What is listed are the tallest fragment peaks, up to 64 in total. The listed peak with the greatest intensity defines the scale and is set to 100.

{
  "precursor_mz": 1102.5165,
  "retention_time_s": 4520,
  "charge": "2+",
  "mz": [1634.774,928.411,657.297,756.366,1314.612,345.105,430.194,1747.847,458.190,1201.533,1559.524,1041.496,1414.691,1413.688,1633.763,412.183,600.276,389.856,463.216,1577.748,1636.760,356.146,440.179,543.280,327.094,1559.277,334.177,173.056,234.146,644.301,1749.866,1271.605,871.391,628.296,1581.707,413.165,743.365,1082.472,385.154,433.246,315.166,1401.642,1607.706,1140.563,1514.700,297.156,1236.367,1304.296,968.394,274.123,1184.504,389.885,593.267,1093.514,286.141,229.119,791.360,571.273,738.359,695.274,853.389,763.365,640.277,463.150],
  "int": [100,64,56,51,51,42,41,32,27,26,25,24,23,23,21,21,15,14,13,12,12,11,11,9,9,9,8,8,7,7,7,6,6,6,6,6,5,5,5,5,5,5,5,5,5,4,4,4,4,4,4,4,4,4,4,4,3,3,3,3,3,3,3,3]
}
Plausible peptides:
- N(deam)GDGIIGYVLC(cam)IGDVGHNDSK (0.98)
Molecular formula: C93H146N26O34S
Calculated monoisotopic mass: 2203.0215 Da
Error: -1.4 ppm
Measured neutral mass: 2203.018 Da
Peak annotations:
* 173.056 = b2
* 234.146 = y2
* 274.123 = internal LC(cam)
* 286.141 = internal DGI
* 327.094 = b4-H2O
* 334.177 = internal IGY
* 345.105 = b4
* 430.194 = a5
* 433.246 = internal IGYV
* 440.179 = b5-H2O
* 458.190 = b5
* 463.216 = y4
* 543.280 = a6
* 571.273 = b6
* 600.276 = y5
* 628.296 = b7
* 640.277 = y6-NH3
* 657.297 = y6
* 738.359 = y7-H2O
* 756.366 = y7
* 763.365 = a8
* 791.360 = b8
* 853.389 = y8-H2O
* 871.391 = y8
* 928.411 = y9
* 1041.496 = y10
* 1093.514 = p-H2O++
* 1184.504 = y11-NH3
* 1201.533 = y11
* 1314.612 = y12
* 1413.688 = y13
* 1414.691 = y13 iso1
* 1633.763 = y15

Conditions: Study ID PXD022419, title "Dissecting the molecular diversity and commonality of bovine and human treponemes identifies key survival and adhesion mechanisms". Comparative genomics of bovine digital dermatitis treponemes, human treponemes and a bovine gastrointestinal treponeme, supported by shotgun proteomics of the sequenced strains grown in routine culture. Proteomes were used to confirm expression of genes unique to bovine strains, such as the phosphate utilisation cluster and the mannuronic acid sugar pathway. Recorded for this sample: organism: Treponema phagedenis; material: cell pellet. Digest: trypsin. Spectra from Q Exactive.